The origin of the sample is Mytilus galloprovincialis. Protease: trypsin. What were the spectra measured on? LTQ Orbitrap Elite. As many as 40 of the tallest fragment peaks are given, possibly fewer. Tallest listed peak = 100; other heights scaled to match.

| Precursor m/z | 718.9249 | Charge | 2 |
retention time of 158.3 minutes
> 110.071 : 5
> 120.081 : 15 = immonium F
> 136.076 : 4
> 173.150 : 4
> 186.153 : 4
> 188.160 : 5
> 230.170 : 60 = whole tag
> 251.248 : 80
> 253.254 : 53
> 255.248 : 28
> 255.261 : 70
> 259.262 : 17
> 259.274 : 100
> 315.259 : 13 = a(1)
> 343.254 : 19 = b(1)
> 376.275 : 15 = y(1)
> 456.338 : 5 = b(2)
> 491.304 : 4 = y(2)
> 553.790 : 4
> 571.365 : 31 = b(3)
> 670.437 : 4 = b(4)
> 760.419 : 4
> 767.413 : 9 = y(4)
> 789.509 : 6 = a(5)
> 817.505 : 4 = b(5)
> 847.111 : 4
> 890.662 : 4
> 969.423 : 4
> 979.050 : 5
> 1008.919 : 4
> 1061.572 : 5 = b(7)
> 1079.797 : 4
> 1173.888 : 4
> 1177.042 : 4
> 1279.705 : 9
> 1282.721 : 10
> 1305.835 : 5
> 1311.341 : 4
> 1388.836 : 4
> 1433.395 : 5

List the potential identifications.
* [+229.1629]-LLDVFEDK[+229.1629]: 99%

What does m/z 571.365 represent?
The ion observed at m/z 571.365 is b(3). It represents the first 3 residues (LLD), charge 1+.

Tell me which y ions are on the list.
y1, y2 and y4.